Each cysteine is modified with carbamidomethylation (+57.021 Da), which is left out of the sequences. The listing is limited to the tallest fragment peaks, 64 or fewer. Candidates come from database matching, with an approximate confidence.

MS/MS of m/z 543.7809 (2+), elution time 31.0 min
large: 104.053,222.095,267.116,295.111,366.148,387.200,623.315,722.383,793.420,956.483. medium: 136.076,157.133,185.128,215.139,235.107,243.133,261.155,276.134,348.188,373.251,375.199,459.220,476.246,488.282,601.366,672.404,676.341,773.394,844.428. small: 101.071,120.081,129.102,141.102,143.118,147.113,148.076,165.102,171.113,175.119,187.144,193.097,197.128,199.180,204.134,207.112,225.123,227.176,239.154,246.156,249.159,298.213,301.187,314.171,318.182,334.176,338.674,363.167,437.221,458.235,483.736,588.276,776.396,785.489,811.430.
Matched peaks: y1 +R at 175.12 | y5 at 676.34 | y5^2 at 338.67 | y6 +P at 773.39 | y6^2 at 387.20 | y7 +A at 844.43 | b2 +EL at 243.13 | b3 +A at 314.17 | b2-18 at 225.12 | a2 at 215.14 | imm Q at 101.07 | imm F at 120.08
Best hit: ELAPPEQFR (high, 90%)
Modified residues: none
Chemical formula: C49H75N13O15
Monoisotopic mass: 1085.5506 Da
Precursor error: -3.0 ppm
Explained intensity: 13%
Bonds covered: 4 of 8
Probably mixed in: MYAVFQSGGK/2 at m/z 544.27, with y1 at 147.11 | y2 at 204.13 | y3 at 261.16 | b2 at 295.11 | y4 at 348.19 | b3 at 366.15 | y5 at 476.25 | y6 at 623.32 | y7 at 722.38 | y8 at 793.42 | y9 at 956.48

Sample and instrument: The digestion used trypsin. Tandem mass spectra were obtained on Orbitrap Exploris 480 by means of HCD fragmentation.